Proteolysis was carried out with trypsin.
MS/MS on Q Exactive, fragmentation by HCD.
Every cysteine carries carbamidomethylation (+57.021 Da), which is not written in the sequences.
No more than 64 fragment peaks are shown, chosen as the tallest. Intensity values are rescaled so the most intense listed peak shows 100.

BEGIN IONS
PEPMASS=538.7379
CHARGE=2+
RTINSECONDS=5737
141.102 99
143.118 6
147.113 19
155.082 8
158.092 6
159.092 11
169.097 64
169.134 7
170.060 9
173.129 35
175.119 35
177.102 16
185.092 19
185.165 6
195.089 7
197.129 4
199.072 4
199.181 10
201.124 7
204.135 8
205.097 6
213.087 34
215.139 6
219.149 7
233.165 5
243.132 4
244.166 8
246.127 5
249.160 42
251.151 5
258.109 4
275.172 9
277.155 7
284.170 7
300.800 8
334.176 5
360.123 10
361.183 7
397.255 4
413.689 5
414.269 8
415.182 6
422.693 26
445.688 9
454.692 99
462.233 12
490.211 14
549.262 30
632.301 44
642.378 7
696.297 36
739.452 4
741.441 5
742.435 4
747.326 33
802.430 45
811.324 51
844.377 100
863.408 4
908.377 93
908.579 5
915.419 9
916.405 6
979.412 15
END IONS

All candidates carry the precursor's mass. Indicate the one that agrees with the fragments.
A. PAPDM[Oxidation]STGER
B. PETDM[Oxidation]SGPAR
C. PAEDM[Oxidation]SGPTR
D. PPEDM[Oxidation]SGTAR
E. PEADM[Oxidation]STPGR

Option A. Matched b and y ions per candidate: 11 for A, 3 for B, 6 for C, 3 for D and 3 for E.

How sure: near certain
Peak labels:
844.377 → y8-CH4SO
141.102 → a2
454.692 → y8^2+
908.377 → y8
169.097 → b2
811.324 → y7
632.301 → y6-CH4SO
696.297 → y6
175.119 → y1
213.087 → PD internal
747.326 → y7-CH4SO
549.262 → y5
422.693 → y8-CH4SO^2+
185.092 → PD-CO internal
979.412 → y9
490.211 → y9^2+
462.233 → y4
360.123 → PDM[Oxidation] internal
915.419 → y9-CH4SO
445.688 → y8-H2O^2+
361.183 → y3
158.092 → y1-NH3